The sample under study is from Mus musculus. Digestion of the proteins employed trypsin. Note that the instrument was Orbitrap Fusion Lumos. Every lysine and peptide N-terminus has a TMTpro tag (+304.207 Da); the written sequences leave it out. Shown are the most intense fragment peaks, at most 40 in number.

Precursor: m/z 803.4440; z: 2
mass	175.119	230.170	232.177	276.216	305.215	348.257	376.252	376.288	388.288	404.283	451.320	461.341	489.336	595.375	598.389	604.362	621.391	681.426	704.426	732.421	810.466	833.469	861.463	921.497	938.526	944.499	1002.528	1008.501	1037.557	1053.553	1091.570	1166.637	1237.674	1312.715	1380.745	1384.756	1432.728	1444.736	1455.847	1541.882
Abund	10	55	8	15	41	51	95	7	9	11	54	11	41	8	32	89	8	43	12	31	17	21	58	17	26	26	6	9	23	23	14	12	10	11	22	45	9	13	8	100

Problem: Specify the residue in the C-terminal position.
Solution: Lysine (K).

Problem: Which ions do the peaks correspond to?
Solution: b1 at 376.252 | b3 at 604.362 | b5 at 861.463 | y1 at 451.320 | a1 at 348.257 | y3-CH4SO at 681.426 | tag ion at 305.215 | b2 at 489.336 | y2 at 598.389 | b4 at 732.421 | b6-CH4SO at 944.499 | y5-CH4SO at 938.526 | y6-CH4SO at 1053.553 | a5 at 833.469 | y4-CH4SO at 810.466 | b7-CH4SO at 1091.570 | y7-CH4SO at 1166.637 | a4 at 704.426 | a2 at 461.341 | b6 at 1008.501 | y5 at 1002.528

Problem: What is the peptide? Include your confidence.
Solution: AIDQEM(ox)FK
P(correct): 99%

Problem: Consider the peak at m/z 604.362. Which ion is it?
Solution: At m/z 604.362 the ion is b3, which denotes the first 3 residues (AID), charge 1+.

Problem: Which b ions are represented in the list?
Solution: b1, b2, b3, b4, b5 and b6.

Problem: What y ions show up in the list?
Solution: y1, y2 and y5.